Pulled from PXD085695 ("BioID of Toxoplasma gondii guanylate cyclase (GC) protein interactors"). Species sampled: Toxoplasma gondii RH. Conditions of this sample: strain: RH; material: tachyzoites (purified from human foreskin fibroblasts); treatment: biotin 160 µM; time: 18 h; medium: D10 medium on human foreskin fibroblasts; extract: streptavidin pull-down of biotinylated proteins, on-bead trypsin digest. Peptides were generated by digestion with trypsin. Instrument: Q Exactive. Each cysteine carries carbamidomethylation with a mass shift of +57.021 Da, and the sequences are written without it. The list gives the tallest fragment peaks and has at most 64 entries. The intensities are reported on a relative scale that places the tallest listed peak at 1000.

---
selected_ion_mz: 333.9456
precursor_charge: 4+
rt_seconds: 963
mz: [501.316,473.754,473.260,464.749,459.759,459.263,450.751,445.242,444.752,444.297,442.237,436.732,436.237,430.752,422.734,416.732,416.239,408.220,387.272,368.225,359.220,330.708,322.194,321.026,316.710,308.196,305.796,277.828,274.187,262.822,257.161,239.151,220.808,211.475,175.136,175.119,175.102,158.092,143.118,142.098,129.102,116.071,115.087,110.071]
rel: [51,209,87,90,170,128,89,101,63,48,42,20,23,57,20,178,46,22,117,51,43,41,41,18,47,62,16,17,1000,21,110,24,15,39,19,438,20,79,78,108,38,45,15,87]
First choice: IRRPHGN[Deamidated]GGIVR (0.98)
Modified residues: deamidation on N7 | Elemental formula: C56H97N23O15 | Error: -0.1 ppm | Explained intensity: 67% | Backbone bonds with an ion: 7 of 11 | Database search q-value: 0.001 | Protein's organism: Toxoplasma gondii | Neutral mass: 1331.753 Da | Residues whose order the peaks leave open: I1-H5
Peak identities: 110.071 imm. H, 158.092 y1-NH3+, 175.119 y1+, 220.808 b5+++, 257.161 y2-NH3+, 274.187 y2+, 322.194 b5-NH3++, 330.708 b5++, 359.220 b6++, 387.272 y3+, 408.220 b7-NH3++, 416.732 b7++, 436.237 b8-H2O++, 436.732 b8-NH3++, 444.297 y4+, 445.242 b8++, 464.749 b9-H2O++, 473.754 b9++, 501.316 y5+